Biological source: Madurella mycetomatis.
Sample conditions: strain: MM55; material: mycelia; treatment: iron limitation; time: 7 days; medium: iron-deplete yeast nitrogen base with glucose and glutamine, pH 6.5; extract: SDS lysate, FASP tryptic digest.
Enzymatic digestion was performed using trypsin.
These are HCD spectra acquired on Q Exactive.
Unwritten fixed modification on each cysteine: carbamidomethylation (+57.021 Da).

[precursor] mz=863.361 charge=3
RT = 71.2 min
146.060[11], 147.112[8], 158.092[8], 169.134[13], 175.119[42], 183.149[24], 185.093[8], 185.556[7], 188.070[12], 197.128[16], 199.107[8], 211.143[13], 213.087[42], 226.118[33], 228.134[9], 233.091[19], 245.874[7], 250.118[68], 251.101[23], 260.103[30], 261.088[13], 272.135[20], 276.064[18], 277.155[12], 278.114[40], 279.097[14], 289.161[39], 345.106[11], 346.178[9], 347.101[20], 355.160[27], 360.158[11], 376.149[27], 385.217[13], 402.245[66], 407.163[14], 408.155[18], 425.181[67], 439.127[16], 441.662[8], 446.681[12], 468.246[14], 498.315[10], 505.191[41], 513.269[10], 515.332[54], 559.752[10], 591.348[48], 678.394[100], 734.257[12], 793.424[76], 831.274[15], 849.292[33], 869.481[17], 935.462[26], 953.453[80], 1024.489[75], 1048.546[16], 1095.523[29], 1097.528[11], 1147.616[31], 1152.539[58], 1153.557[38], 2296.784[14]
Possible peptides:
  NYFPDYEGGDDYGAACDYILNR (confidence 99%)
Molecular formula: C114H154N28O40S
Calculated mass: 2587.0598 Da
Backbone bonds with an ion: 12 of 21
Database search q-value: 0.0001
Neutral mass: 2587.061 Da
Residues the ladder does not order: N1-Y2, P4-Y12
Labelled peaks: 678.394: y5, 953.453: y7, 793.424: y6, 1024.489: y8, 250.118: a2, 425.181: b3, 402.245: y3, 1152.539: y10, 515.332: y4, 175.119: y1, 213.087: internal PD, 505.191: internal PDYE, 278.114: b2, 289.161: y2, 260.103: b2-18, 1095.523: y9, 376.149: internal PDY, 251.101: internal DY-28, 347.101: internal ACD, 272.135: y2-17, 408.155: b3-17, 276.064: internal CD, 439.127: internal CDY, 279.097: internal DY, 385.217: y3-17, 261.088: b2-17, 277.155: internal YI, 345.106: internal GGDD, 360.158: internal FPD, 228.134: internal LN, 185.093: internal PD-28, 158.092: y1-17